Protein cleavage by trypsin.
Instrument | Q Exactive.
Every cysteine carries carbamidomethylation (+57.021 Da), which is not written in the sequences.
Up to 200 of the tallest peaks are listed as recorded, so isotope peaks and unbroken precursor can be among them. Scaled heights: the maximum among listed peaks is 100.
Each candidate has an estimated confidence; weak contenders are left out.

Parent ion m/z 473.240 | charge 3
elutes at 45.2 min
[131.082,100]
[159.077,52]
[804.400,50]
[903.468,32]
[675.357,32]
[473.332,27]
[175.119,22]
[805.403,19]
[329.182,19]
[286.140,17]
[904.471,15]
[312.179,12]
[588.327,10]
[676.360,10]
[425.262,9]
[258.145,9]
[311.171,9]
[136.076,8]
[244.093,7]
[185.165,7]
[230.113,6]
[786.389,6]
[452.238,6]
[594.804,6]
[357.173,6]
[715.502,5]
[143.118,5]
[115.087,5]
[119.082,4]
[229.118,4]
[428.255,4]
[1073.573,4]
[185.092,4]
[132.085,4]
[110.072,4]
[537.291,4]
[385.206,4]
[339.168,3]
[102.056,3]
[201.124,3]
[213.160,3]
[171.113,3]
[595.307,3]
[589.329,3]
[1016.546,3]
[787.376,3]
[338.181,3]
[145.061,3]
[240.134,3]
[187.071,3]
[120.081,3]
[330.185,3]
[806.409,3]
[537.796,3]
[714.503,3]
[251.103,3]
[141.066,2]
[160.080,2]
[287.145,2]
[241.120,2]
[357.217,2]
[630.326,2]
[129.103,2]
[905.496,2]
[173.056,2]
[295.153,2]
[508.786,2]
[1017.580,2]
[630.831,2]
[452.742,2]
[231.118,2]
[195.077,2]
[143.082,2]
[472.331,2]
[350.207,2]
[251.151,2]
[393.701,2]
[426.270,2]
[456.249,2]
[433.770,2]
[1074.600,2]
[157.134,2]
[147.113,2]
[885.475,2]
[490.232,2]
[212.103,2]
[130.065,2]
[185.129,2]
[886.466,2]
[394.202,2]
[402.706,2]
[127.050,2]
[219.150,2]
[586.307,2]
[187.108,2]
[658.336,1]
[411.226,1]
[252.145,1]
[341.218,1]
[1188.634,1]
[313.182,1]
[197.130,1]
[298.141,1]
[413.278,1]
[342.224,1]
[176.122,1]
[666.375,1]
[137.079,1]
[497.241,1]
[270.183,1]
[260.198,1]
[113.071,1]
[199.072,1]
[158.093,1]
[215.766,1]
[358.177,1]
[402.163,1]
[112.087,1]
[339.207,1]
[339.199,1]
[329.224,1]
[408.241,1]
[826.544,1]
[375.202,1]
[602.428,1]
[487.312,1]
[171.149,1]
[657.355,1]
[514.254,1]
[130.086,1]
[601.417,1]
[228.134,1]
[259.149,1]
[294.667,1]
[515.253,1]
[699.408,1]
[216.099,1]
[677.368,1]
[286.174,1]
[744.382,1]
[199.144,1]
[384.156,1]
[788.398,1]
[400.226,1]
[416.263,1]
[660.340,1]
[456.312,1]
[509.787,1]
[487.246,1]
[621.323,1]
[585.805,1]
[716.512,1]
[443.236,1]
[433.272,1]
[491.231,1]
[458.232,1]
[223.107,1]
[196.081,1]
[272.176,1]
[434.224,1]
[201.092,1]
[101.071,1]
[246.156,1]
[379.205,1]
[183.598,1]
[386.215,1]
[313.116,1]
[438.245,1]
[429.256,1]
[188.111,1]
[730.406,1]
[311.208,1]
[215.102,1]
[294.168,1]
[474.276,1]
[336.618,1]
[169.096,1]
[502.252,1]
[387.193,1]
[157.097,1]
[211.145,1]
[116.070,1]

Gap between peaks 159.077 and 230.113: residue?
A difference of 71.036 is observed; it matches alanine (A), residue mass 71.037.

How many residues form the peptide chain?
13 amino acid residues.

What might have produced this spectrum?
{"SAAN(deam)GLVESYLHR": "very strong"}

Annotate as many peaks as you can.
102.06 = imm(E), 110.07 = imm(H), 112.09 = imm(R-NH3), 115.09 = internal AA-CO, 131.08 = a(2), 132.09 = a(2)+i, 136.08 = imm(Y), 137.08 = imm(Y)+i, 141.07 = b(2)-H2O, 143.08 = internal AA, 143.12 = internal GL-CO, 145.06 = internal N(deam)G-CO, 158.09 = y(1)-NH3, 159.08 = b(2), 160.08 = b(2)+i, 171.11 = internal GL, 173.06 = internal N(deam)G, 175.12 = y(1), 176.12 = y(1)+i, 185.17 = internal LV-CO, 187.07 = internal AN(deam), 201.12 = internal VE-CO, 212.10 = b(3)-H2O, 213.16 = internal LV, 223.11 = internal SY-CO, 229.12 = internal VE, 230.11 = b(3), 231.12 = b(3)+i, 244.09 = internal AN(deam)G, 251.10 = internal SY, 251.15 = internal LH, 270.18 = internal GLV, 286.14 = internal N(deam)GL, 287.15 = internal N(deam)GL+i, 294.17 = y(2)-H2O, 294.67 = y(4)²⁺, 295.15 = y(2)-NH3, 312.18 = y(2), 313.18 = y(2)+i, 338.18 = y(5)²⁺, 385.21 = internal N(deam)GLV, 393.70 = y(6)-H2O²⁺, 394.20 = y(6)-H2O²⁺+i, 402.16 = b(5), 402.71 = y(6)²⁺, 425.26 = y(3), 426.27 = y(3)+i, 443.24 = y(7)-H2O²⁺, 452.24 = y(7)²⁺, 452.74 = y(7)²⁺+i, 497.24 = b(6)-H2O, 537.29 = y(9)²⁺, 537.80 = y(9)²⁺+i, 588.33 = y(4), 589.33 = y(4)+i, 594.80 = y(10)²⁺, 595.31 = y(10)²⁺+i, 621.32 = y(11)-H2O²⁺, 630.33 = y(11)²⁺, 630.83 = y(11)²⁺+i, 658.34 = y(5)-NH3, 675.36 = y(5), 676.36 = y(5)+i, 677.37 = y(5)+2i, 786.39 = y(6)-H2O, 787.38 = y(6)-NH3, 804.40 = y(6), 805.40 = y(6)+i, 806.41 = y(6)+2i, 903.47 = y(7), 904.47 = y(7)+i, 1016.55 = y(8), 1073.57 = y(9)

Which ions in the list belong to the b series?
b2, b3 and b5.